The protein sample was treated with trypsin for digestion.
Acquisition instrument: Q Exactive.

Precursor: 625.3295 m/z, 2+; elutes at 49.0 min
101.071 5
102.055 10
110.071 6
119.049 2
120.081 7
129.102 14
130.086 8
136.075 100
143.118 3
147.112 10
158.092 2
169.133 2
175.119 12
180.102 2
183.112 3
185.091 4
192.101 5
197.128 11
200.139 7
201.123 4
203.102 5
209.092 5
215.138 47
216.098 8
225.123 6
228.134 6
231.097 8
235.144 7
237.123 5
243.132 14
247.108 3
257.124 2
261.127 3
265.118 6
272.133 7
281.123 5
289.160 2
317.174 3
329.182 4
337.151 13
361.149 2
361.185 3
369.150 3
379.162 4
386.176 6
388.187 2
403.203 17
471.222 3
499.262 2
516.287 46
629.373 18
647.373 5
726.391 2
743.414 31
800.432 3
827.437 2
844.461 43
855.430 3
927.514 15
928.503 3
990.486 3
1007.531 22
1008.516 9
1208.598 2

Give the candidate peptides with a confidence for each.
1. ELYTNIINNR (prob. 99%)

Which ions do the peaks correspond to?
- a(1), 102.055
- Imm-Y, 136.075
- y(1)-NH3, 158.092
- y(1), 175.119
- int. NI-CO, 200.139
- a(2), 215.138
- int. TN, 216.098
- b(2)-H2O, 225.123
- int. NI, 228.134
- int. YT-CO, 237.123
- b(2), 243.132
- int. YT-H2O, 247.108
- int. YT, 265.118
- y(2)-NH3, 272.133
- y(2), 289.160
- int. TNI, 329.182
- int. YTN-H2O, 361.149
- int. YTN, 379.162
- y(3)-NH3, 386.176
- b(3)-H2O, 388.187
- y(3), 403.203
- y(4)-NH3, 499.262
- y(4), 516.287
- y(5), 629.373
- y(6)-NH3, 726.391
- y(6), 743.414
- y(7)-NH3, 827.437
- y(7), 844.461
- y(8), 1007.531

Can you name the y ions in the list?
y1, y2, y3, y4, y5, y6, y7 and y8.